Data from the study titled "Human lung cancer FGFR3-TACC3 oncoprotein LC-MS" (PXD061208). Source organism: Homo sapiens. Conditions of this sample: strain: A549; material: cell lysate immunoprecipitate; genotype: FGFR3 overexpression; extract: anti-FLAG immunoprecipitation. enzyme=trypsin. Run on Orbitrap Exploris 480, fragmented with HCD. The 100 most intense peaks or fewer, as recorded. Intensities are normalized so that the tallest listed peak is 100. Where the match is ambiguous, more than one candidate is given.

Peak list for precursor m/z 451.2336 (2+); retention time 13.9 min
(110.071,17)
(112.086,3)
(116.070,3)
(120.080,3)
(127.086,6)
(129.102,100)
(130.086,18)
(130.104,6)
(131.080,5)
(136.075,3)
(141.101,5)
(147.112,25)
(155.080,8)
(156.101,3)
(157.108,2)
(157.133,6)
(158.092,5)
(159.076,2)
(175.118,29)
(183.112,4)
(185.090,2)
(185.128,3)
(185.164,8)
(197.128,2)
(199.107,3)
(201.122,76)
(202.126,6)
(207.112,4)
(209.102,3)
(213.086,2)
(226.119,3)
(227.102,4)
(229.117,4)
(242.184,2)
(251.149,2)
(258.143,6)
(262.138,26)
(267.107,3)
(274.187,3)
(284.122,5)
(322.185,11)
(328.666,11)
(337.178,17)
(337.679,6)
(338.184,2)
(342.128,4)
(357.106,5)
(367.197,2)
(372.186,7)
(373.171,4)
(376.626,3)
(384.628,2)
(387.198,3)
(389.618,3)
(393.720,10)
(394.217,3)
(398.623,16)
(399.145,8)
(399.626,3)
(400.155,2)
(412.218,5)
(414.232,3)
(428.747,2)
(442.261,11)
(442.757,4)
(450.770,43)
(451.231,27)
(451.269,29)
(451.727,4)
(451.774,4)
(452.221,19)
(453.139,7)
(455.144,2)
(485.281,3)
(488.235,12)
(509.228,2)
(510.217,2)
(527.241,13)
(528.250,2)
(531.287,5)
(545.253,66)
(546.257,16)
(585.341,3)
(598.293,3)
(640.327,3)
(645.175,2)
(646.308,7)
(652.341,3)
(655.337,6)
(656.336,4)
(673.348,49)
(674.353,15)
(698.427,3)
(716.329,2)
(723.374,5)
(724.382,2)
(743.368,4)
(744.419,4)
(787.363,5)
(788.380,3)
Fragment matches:
* 129.102 = y1-H2O
* 201.122 = a2
* 545.253 = y5
* 673.348 = y6
* 451.231 = parent^2
* 262.138 = y2
* 147.112 = y1
* 130.086 = y1-NH3
* 337.178 = y6^2
* 546.257 = y5 M+1
* 674.353 = y6 M+1
* 527.241 = y5-H2O
* 488.235 = y4
* 328.666 = y6-NH3^2
* 393.720 = y7^2
* 155.080 = int. GP
* 202.126 = a2 M+1
* 127.086 = int. GP-CO
* 337.679 = y6^2 M+1
* 655.337 = y6-H2O
* 130.104 = y1-H2O M+1
* 284.122 = int. GPE
* 412.218 = int. KGPE
* 342.128 = int. PED
* 229.117 = b2
* 227.102 = int. PE
* 656.336 = y6-H2O M+1
* 373.171 = y3-H2O
* 414.232 = b4
* 640.327 = b6
* 199.107 = b4-NH3^2
* 338.184 = y6^2 M+2
* 242.184 = int. IK
Proposed peptide: DIKGPEDK - secure, 99%
Mods: none | Formula: C38H64N10O15 | Mass error: -2.9 ppm | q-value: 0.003 | Protein match: ATP synthase F(1) complex subunit gamma, mitochondrial (ATP5F1C, P36542) | Peptide ends: one end was not made by the enzyme | Residues whose order the peaks leave open: P5-E6